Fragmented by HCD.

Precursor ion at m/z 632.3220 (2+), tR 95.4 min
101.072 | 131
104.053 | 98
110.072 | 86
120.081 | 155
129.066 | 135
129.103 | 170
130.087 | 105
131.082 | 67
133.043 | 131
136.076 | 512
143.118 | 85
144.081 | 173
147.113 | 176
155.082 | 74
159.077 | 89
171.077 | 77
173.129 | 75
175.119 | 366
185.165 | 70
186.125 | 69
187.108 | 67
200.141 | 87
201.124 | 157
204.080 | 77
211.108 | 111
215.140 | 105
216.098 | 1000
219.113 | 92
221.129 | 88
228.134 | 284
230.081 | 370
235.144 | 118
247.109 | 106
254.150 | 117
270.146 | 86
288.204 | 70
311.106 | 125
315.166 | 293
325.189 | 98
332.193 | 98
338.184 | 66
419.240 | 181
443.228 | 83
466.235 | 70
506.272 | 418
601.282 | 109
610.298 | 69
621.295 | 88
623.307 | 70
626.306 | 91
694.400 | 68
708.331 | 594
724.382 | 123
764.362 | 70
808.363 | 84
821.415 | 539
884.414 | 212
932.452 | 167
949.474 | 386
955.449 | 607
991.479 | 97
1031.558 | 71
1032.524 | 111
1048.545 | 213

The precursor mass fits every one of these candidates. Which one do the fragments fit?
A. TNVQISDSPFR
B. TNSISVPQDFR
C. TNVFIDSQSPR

It is A, TNVQISDSPFR. The b and y ions that match come to 11 for A, 3 for B and 5 for C.

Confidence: 0.99
Fragment assignments: 101.072 (imm(Q)) | 120.081 (imm(F)) | 173.129 (internal IS-CO) | 175.119 (y(1)) | 200.141 (internal VQ-CO) | 201.124 (internal IS) | 216.098 (b(2)) | 228.134 (internal VQ) | 315.166 (b(3)) | 419.240 (y(3)) | 443.228 (b(4)) | 466.235 (y(8)-H2O++) | 506.272 (y(4)) | 621.295 (y(5)) | 708.331 (y(6)) | 821.415 (y(7)) | 932.452 (y(8)-NH3) | 949.474 (y(8)) | 1048.545 (y(9))